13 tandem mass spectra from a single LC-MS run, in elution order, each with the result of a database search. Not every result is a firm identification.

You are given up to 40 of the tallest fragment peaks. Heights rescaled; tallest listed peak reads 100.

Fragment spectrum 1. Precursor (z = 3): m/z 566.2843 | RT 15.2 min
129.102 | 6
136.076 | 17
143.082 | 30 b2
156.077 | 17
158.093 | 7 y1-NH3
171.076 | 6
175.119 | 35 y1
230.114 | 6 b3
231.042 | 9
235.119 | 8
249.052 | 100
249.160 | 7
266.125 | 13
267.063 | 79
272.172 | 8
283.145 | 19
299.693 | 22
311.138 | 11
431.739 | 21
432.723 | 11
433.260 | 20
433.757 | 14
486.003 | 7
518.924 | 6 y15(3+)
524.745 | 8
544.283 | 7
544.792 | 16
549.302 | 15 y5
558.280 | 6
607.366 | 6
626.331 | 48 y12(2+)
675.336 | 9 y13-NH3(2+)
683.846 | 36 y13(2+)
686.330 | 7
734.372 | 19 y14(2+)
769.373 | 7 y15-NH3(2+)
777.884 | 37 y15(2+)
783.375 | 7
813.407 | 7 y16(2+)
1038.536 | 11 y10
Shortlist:
- AASTN(+0.98)GRPTGPHTTTAR (prob. 0.99)
PTMs: deamidation on N5
Monoisotopic mass: 1695.8289 Da
Matched intensity: 37%
Measured neutral mass: 1695.831 Da
Residues the ladder does not order: G6-R7, P8-H12, T13-A16

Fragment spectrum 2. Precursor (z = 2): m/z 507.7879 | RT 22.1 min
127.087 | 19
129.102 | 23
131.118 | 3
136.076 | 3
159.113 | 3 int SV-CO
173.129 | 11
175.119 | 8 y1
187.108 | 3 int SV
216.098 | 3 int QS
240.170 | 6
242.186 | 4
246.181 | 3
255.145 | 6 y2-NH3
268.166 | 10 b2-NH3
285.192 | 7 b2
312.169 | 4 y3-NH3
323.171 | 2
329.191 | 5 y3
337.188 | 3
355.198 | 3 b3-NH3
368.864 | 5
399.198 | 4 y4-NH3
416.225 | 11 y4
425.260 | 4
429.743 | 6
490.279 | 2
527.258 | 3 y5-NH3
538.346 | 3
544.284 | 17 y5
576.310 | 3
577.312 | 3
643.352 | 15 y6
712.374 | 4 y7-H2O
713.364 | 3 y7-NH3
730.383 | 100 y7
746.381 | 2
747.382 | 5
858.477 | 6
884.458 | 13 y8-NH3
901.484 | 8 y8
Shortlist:
- IK(+43.01)SVQSGPR (prob. 0.70)
- (+43.01)-IKSVQSGPR (prob. 0.20)
The fragments leave the site open.
Measured neutral mass: 1013.561 Da

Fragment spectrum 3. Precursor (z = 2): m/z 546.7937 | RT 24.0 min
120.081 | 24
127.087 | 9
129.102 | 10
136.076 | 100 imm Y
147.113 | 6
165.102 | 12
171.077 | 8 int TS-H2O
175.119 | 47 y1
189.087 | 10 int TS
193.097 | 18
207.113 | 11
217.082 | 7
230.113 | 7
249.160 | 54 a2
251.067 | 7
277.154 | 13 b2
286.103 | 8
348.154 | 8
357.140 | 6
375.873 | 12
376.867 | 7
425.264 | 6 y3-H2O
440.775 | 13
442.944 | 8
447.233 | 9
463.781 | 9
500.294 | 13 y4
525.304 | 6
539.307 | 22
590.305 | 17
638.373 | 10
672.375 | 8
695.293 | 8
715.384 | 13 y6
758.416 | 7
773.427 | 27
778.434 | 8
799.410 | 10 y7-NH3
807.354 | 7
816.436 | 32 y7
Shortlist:
- YITSQGPK(+43.01)R (prob. 0.85)
- something else (prob. 0.15)
PTMs: carbamylation on K8
Monoisotopic mass: 1091.5724 Da
Matched intensity: 50%
Measured neutral mass: 1091.573 Da
Residues the ladder does not order: Y1-I2, S4-Q5, G6-K8

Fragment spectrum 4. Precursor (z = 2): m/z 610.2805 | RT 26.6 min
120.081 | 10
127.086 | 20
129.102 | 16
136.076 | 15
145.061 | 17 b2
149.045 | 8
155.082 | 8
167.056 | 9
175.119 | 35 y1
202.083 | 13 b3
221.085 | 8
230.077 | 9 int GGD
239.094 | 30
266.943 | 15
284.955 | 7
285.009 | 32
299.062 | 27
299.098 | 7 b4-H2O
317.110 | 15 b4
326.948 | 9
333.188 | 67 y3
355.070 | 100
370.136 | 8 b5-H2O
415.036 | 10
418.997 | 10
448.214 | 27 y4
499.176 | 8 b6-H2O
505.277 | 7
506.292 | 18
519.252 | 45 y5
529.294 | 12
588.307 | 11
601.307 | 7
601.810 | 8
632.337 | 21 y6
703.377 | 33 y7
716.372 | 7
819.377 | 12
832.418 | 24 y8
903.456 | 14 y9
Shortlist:
- SGGDAEAIAN(+0.98)ASR (prob. 0.99)
PTMs: deamidation on N10
Monoisotopic mass: 1218.5477 Da
Matched intensity: 45%
Measured neutral mass: 1218.546 Da
Residues the ladder does not order: S1-G2, A11-S12

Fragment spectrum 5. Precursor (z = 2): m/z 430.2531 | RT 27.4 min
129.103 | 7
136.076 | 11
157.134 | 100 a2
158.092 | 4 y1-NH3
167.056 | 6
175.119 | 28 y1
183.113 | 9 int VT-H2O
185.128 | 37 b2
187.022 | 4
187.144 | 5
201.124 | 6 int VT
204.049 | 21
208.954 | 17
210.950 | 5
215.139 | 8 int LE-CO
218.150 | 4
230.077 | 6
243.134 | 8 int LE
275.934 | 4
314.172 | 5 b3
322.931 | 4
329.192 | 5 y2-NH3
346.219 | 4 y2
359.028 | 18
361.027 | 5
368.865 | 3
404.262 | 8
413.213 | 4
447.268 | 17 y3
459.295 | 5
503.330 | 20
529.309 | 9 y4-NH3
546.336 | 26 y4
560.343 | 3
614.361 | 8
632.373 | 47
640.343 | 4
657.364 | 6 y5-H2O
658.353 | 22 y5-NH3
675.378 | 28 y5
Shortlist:
- ALEVTK(+43.01)R (prob. 0.90)
PTMs: carbamylation on K6
Monoisotopic mass: 858.4923 Da
Matched intensity: 60%
Measured neutral mass: 858.492 Da
Residues the ladder does not order: A1-L2

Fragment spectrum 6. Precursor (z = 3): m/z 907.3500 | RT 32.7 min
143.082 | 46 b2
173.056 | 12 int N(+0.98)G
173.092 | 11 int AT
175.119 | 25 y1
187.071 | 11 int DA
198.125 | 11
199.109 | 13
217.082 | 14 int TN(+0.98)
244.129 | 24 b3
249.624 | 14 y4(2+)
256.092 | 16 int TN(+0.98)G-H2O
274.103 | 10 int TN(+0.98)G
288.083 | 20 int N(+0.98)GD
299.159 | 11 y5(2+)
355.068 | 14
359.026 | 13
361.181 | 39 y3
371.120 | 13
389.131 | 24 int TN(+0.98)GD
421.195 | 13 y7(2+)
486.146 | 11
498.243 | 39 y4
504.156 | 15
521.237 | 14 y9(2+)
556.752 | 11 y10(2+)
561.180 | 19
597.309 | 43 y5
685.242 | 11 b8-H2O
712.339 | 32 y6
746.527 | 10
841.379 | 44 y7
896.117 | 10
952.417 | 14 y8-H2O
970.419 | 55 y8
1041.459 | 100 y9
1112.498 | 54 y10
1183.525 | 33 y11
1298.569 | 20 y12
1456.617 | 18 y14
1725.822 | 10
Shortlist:
- AATN(+0.98)GDGDTDDDDGTDAAAEEDVHGER (prob. 0.90)
PTMs: deamidation on N4
Monoisotopic mass: 2719.0237 Da
Matched intensity: 85%
Measured neutral mass: 2719.028 Da
Residues the ladder does not order: N4-D13, G14-T15, G25-E26

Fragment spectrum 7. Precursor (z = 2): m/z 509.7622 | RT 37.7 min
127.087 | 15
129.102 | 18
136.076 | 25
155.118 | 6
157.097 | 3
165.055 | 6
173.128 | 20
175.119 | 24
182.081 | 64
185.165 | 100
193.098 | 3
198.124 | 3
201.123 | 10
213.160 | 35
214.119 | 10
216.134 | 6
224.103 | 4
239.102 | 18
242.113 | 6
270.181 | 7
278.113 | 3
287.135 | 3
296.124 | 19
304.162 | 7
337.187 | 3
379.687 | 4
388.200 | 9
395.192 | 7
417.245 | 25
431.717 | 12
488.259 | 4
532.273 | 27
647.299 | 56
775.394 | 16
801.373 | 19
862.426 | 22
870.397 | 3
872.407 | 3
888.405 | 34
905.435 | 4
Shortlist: not identified
Measured neutral mass: 1017.510 Da

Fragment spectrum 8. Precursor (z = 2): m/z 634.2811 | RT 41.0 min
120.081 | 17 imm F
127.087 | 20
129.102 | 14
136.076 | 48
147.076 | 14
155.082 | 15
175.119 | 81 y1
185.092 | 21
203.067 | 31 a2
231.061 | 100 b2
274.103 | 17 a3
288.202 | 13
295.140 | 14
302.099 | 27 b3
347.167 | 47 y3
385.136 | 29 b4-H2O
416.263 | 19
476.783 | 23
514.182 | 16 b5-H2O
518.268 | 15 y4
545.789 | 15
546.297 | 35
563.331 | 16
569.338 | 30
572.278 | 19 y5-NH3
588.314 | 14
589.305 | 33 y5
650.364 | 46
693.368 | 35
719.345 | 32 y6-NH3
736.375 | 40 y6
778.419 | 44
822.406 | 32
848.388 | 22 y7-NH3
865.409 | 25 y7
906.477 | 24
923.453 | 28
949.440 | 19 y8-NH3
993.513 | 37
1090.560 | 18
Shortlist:
- DDATEFAK(+43.01)GDR (prob. 0.90)
PTMs: carbamylation on K8
Monoisotopic mass: 1266.5477 Da
Matched intensity: 50%
Measured neutral mass: 1266.548 Da
Residues the ladder does not order: G9-D10

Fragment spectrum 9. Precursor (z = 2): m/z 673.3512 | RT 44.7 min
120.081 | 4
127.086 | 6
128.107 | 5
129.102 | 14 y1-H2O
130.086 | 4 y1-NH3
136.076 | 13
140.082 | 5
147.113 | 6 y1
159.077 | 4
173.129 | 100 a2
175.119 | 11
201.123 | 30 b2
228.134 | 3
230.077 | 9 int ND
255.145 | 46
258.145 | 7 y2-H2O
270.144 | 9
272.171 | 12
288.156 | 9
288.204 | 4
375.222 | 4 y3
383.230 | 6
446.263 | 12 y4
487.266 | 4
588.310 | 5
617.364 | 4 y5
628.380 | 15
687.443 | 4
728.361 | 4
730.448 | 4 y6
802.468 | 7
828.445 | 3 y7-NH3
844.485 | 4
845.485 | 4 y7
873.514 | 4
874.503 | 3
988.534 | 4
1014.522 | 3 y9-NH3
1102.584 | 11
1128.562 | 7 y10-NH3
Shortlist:
- TVNDADLK(+43.01)AVEK (prob. 0.80)
- something else (prob. 0.20)
Measured neutral mass: 1344.688 Da

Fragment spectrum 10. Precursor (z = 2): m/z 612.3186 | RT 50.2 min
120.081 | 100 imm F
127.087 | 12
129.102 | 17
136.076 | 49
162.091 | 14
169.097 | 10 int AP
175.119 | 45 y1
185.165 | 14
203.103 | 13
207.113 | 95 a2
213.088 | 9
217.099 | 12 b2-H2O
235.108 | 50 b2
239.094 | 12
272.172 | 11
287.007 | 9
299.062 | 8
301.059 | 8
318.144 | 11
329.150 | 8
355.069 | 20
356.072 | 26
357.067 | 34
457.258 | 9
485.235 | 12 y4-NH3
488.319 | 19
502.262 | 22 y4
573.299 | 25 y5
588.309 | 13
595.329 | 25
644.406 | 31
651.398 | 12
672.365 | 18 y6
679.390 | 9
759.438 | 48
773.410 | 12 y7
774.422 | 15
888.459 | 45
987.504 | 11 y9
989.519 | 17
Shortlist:
- SFVDTVAPTER via the M+2 peak (prob. 0.90)
PTMs: none
Monoisotopic mass: 1220.6037 Da
Matched intensity: 44%
Measured neutral mass: 1222.623 Da (M+2 peak)
Residues the ladder does not order: S1-F2, V3-D4, P8-E10

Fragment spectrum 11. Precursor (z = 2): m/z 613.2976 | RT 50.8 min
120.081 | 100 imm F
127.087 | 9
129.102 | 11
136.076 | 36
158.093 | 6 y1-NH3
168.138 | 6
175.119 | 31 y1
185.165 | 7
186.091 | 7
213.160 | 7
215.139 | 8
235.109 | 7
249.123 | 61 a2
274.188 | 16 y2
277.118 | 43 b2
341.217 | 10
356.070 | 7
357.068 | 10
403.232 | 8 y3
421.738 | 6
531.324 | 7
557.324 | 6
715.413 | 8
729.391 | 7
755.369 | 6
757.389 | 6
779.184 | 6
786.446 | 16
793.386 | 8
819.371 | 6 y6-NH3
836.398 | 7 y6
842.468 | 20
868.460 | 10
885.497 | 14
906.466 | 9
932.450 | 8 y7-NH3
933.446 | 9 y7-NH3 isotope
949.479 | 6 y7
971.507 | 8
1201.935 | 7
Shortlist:
- FELDM(+15.99)K(+43.01)EVR (prob. 0.70)
- something else (prob. 0.30)
Measured neutral mass: 1224.581 Da

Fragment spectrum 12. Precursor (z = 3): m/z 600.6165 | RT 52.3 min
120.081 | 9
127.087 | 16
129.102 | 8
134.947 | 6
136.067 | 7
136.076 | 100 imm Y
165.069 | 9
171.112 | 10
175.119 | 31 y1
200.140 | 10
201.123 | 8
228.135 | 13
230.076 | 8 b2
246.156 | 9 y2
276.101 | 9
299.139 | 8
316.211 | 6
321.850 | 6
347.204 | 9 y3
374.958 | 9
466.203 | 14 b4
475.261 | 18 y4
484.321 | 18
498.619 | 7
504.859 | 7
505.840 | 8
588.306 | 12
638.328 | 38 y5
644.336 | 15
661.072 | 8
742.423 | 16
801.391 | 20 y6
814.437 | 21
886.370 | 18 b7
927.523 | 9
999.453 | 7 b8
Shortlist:
- N(+0.98)NVHYEQLYYQTAR (prob. 0.60)
- NN(+0.98)VHYEQLYYQTAR (prob. 0.35)
The fragments leave the site open.
Measured neutral mass: 1798.828 Da

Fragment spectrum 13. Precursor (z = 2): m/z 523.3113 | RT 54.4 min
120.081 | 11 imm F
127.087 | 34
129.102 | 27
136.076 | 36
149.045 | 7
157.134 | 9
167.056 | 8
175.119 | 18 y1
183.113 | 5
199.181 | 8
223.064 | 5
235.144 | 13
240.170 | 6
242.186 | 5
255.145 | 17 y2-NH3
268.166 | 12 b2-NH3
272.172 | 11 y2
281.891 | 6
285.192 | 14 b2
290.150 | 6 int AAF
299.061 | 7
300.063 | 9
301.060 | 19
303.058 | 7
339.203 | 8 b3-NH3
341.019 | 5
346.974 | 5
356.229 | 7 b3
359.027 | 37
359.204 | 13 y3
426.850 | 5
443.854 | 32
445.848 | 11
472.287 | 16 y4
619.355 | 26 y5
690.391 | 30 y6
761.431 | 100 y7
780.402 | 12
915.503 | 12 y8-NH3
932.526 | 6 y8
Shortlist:
- IK(+43.01)AAFLSPR (prob. 0.90)
PTMs: carbamylation on K2
Monoisotopic mass: 1044.6080 Da
Matched intensity: 49%
Measured neutral mass: 1044.608 Da
Residues the ladder does not order: none

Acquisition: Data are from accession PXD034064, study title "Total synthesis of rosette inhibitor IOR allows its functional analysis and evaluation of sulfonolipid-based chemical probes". Photoaffinity probe (7.5 µM) labelling with UV crosslinking, then click chemistry to biotin-TAMRA. Streptavidin enrichment with on-bead trypsin/Lys-C digestion, or in-gel digestion. Nano-LC on a 50 cm C18 column, DDA on Q Exactive Plus/HF. Digestion protease: trypsin.